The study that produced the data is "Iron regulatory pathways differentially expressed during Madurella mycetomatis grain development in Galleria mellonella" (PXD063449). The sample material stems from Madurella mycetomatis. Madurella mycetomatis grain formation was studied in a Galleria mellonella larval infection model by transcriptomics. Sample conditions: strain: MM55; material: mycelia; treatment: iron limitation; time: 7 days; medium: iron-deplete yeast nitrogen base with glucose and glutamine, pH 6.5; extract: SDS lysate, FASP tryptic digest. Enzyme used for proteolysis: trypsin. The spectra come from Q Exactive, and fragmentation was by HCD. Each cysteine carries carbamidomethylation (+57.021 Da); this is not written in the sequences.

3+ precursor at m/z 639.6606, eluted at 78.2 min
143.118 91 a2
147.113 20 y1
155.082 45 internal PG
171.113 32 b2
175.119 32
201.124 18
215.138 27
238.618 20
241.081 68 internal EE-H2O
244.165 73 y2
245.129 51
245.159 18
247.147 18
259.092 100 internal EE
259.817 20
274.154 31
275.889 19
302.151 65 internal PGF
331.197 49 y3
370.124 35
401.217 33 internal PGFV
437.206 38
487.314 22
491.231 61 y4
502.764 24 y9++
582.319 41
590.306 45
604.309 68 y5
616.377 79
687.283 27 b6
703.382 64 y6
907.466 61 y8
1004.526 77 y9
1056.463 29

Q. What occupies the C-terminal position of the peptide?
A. Lysine (K)

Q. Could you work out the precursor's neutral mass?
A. The expression (m/z − 1.00728) × 3 evaluates to 1915.960 Da.

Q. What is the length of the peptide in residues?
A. Length: 17 residues.

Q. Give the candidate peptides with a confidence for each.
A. GIEEEEILPGFVLCSPK
Assignment confidence: very high, 99%
Lower-ranked matches: none found

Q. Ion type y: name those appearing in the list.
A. y1, y2, y3, y4, y5, y6, y8 and y9.

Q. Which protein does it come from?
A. Elongation factor 1-alpha (MMYC01_207694, A0A175VWA8), residues 570 to 586.

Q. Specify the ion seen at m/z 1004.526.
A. The ion at m/z 1004.526 is y9, corresponding to the last 9 residues (PGFVLCSPK), charge 1+.

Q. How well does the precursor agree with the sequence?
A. The mass error is -0.1 ppm, as the calculated m/z is 639.6606.